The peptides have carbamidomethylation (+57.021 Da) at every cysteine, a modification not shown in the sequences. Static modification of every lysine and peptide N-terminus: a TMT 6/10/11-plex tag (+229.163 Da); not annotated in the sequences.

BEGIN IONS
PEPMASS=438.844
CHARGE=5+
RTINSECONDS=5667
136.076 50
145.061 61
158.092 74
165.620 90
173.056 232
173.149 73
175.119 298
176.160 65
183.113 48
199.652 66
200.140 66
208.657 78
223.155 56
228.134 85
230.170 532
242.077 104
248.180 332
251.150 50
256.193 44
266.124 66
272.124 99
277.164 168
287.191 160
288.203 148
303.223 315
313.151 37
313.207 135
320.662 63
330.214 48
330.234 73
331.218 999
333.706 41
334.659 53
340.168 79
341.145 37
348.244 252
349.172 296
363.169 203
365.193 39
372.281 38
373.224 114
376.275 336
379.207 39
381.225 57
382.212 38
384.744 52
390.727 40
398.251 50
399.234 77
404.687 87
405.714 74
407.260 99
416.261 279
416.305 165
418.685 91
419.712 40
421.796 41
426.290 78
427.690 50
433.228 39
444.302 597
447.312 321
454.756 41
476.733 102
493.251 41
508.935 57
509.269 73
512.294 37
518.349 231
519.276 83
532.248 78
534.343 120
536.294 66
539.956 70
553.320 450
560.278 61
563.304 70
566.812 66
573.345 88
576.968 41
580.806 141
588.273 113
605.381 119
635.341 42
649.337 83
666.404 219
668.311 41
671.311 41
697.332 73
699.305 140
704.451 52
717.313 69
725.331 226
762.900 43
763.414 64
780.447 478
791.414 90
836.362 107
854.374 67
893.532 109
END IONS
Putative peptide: TIEGSGRTEHINIHQLR - 99%
Mods: only the fixed ones | Formula: C90[13C]4H157N30[15N]O29 | Monoisotopic mass: 2189.1868 Da | Backbone bonds with an ion: 11 of 16 | Observed mass: 2189.184 Da
Peaks accounted for: b(1) 331.218, b(2) 444.302, whole tag 230.170, y(6) 780.447, y(4) 553.320, a(1) 303.223, y(1) 175.119, y(3) 416.261, y(5) 666.404, y(4)++ 277.164, a(2) 416.305, y(2) 288.203, b(9)++ 580.806, y(7) 893.532, b(3) 573.345, int. IN 228.134, b(10)++ 649.337, b(2)-H2O 426.290, y(3)-NH3 399.234, y(1)-NH3 158.092, b(12)+++ iso1 509.269, y(14)+++ 539.956, y(4)-NH3 536.294, int. HQ 266.124, int. IN-CO 200.140, y(6)-NH3 763.414, int. GS 145.061, b(12)+++ 508.935, int. HI-CO 223.155, y(3)-H2O 398.251, int. HI 251.150, b(12)++ 762.900, y(5)++ 333.706, int. NIHQ 493.251, y(6)++ 390.727, int. IHQ 379.207, int. HIN 365.193, b(10)+++ 433.228, y(6)-NH3++ 382.212

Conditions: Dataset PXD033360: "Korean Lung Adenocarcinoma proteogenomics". Taxon: Homo sapiens. Sample conditions: material: lung tissue; clinical group: never-smoker lung adenocarcinoma without EGFR or ALK alteration; extract: tryptic peptides, high-pH reversed-phase fraction, global proteome; fraction: 9. Proteins were cut into peptides with trypsin. Run on Q Exactive, fragmented with HCD.